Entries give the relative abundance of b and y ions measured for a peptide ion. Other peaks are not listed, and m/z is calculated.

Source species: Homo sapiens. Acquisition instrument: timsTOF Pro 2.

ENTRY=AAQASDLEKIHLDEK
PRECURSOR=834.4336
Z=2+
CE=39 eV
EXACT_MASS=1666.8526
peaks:
	271.140;8 <b3>
	276.155;20 <y2>
	342.177;100 <b4>
	391.182;40 <y3>
	504.266;33 <y4>
	544.236;46 <b6>
	641.325;34 <y5>
	657.320;46 <b7>
	754.409;43 <y6>
	786.363;45 <b8>
	882.504;8 <y7>
	914.458;19 <b9>
	1011.547;34 <y8>
	1027.542;17 <b10>
	1124.631;9 <y9>
	1239.658;28 <y10>
	1277.685;25 <b12>
	1326.690;23 <y11>
	1392.712;33 <b13>
	1397.727;46 <y12>
	1521.754;31 <b14>

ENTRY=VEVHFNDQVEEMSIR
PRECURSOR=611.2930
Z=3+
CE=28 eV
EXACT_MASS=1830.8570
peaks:
	363.682;14 <b6 2+>
	375.235;37 <y3>
	432.218;32 <y7 2+>
	465.246;13 <b4>
	485.225;32 <b8 2+>
	496.247;14 <y8 2+>
	506.276;58 <y4>
	534.759;45 <b9 2+>
	599.280;30 <b10 2+>
	612.314;21 <b5>
	635.318;65 <y5>
	726.357;30 <b6>
	752.846;27 <y12 2+>
	764.361;100 <y6>
	841.384;11 <b7>
	863.429;27 <y7>
	866.902;30 <y14 2+>
	969.442;43 <b8>
	1068.511;13 <b9>
	1106.515;5 <y9>

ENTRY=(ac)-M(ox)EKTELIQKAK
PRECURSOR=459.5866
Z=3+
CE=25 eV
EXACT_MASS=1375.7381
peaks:
	218.150;16 <y2>
	294.197;34 <y5 2+>
	346.245;35 <y3>
	350.739;17 <y6 2+>
	447.191;31 <b3>
	452.228;30 <b7 2+>
	465.785;12 <y8 2+>
	474.303;100 <y4>
	529.832;60 <y9 2+>
	548.238;18 <b4>
	587.388;86 <y5>
	594.353;39 <y10 2+>
	677.281;53 <b5>
	700.472;41 <y6>
	790.365;88 <b6>
	829.514;36 <y7>
	903.449;12 <b7>
	930.562;20 <y8>
	1058.657;7 <y9>

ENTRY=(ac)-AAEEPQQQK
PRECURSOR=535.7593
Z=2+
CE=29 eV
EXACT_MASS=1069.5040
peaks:
	275.171;3 <y2>
	314.135;12 <b3>
	403.230;9 <y3>
	443.177;5 <b4>
	531.289;7 <y4>
	540.230;3 <b5>
	628.341;100 <y5>
	668.289;2 <b6>
	757.384;24 <y6>
	796.347;1 <b7>
	886.427;14 <y7>
	924.406;2 <b8>
	957.464;4 <y8>

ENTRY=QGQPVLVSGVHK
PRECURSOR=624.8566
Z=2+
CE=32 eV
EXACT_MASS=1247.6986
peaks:
	314.146;73 <b3>
	411.199;31 <b4>
	440.262;60 <y4>
	510.267;59 <b5>
	527.294;66 <y5>
	626.362;52 <y6>
	739.446;27 <y7>
	838.515;41 <y8>
	935.567;100 <y9>
	1063.626;52 <y10>
	1102.600;23 <b11>